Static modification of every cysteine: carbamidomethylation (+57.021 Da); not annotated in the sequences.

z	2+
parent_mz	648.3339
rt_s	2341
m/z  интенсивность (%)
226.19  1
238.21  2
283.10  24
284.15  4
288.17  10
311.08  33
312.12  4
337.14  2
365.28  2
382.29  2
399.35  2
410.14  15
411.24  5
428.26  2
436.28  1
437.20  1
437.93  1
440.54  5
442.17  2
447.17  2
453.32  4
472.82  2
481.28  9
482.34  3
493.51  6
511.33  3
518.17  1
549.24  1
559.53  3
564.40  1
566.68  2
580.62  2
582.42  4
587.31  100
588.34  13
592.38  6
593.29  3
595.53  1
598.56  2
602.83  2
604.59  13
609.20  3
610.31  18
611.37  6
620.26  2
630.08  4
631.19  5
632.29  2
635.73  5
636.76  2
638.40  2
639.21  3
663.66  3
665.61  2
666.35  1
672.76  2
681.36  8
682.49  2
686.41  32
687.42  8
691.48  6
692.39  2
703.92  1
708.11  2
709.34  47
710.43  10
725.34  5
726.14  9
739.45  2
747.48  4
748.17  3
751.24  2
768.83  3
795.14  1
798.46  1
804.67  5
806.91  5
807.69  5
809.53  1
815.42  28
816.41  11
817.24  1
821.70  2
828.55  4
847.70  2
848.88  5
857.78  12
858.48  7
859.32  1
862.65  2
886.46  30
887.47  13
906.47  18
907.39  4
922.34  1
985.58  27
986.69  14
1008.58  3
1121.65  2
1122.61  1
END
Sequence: YFVAEVPSDIR
Confidence: 0.99
Mods: none | Calculated mass: 1294.6558 Da | Share of listed intensity explained: 68% | Organism: Trypanosoma brucei | Neutral mass: 1294.653 Da | Stretches of unproven order: Y1-F2, P7-D9, I10-R11
Fragment matches:
a2: 283.10
y2: 288.17
b2: 311.08
b3: 410.14
b3 iso1: 411.24
a4: 453.32
b4: 481.28
b4 iso1: 482.34
y5: 587.31
y5 iso1: 588.34
b5-18: 592.38
b5: 610.31
b5 iso1: 611.37
a6: 681.36
y6: 686.41
y6 iso1: 687.42
b6-18: 691.48
b6-18 iso1: 692.39
b6: 709.34
b6 iso1: 710.43
y7: 815.42
y7 iso1: 816.41
y8: 886.46
y8 iso1: 887.47
y9: 985.58
y9 iso1: 986.69
b9: 1008.58

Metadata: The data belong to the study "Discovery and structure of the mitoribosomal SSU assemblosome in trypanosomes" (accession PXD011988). In terms of species, the sample is from Trypanosoma brucei brucei TREU927. Experimental condition: strain: TREU927; material: affinity-purified mitoribosomal small subunit assembly intermediate. Protein digestion was performed with trypsin. The instrument used was LTQ Orbitrap Elite. The fragment scans are low resolution (about ±0.5 m/z).